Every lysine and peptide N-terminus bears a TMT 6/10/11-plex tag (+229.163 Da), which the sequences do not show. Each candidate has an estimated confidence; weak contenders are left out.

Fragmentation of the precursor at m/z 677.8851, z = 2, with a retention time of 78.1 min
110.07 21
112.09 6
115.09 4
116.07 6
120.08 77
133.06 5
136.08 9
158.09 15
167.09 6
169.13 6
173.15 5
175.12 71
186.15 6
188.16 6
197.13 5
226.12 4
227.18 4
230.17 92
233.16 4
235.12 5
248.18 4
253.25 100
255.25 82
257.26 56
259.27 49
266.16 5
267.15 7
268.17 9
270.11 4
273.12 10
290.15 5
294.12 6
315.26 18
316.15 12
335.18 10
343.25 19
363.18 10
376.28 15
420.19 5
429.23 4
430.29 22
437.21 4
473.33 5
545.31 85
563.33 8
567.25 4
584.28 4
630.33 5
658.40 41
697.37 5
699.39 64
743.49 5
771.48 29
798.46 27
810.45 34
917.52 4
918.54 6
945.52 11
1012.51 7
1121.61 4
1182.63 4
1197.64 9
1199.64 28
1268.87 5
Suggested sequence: ISDILFFDR
Probability: 99%
Other possibilities: n/a
Mods: only the fixed ones | Monoisotopic mass: 1353.7495 Da | Intensity explained: 48% | Backbone bonds with an ion: 8 of 8 | Neutral mass: 1353.756 Da | Order not shown by the fragments: none
Labelled peaks:
110.07 21 ?
112.09 6 immonium R-NH3
115.09 4 ?
116.07 6 ?
120.08 77 immonium F
133.06 5 ?
136.08 9 ?
158.09 15 y1-NH3
167.09 6 ?
169.13 6 ?
173.15 5 ?
175.12 71 y1
186.15 6 ?
188.16 6 ?
197.13 5 ?
226.12 4 ?
227.18 4 ?
230.17 92 whole tag
233.16 4 ?
235.12 5 ?
248.18 4 ?
253.25 100 ?
255.25 82 ?
257.26 56 ?
259.27 49 ?
266.16 5 ?
267.15 7 ?
268.17 9 ?
270.11 4 ?
273.12 10 y2-NH3
290.15 5 y2
294.12 6 ?
315.26 18 a1
316.15 12 SDI internal
335.18 10 ?
343.25 19 b1
363.18 10 ?
376.28 15 ?
420.19 5 y3-NH3
429.23 4 SDIL internal
430.29 22 b2
437.21 4 y3
473.33 5 ?
545.31 85 b3
563.33 8 ?
567.25 4 y4-NH3
584.28 4 y4
630.33 5 ?
658.40 41 b4
697.37 5 y5
699.39 64 ?
743.49 5 a5
771.48 29 b5
798.46 27 ?
810.45 34 y6
917.52 4 ?
918.54 6 b6
945.52 11 ?
1012.51 7 y8
1121.61 4 ?
1182.63 4 ?
1197.64 9 ?
1199.64 28 ?
1268.87 5 ?

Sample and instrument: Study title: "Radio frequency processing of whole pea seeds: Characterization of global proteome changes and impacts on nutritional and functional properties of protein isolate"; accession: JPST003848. The sample was sourced from Lathyrus oleraceus subsp. oleraceus. Conditions of this sample: material: seed protein isolate. Protease: trypsin. Data acquired on Q Exactive.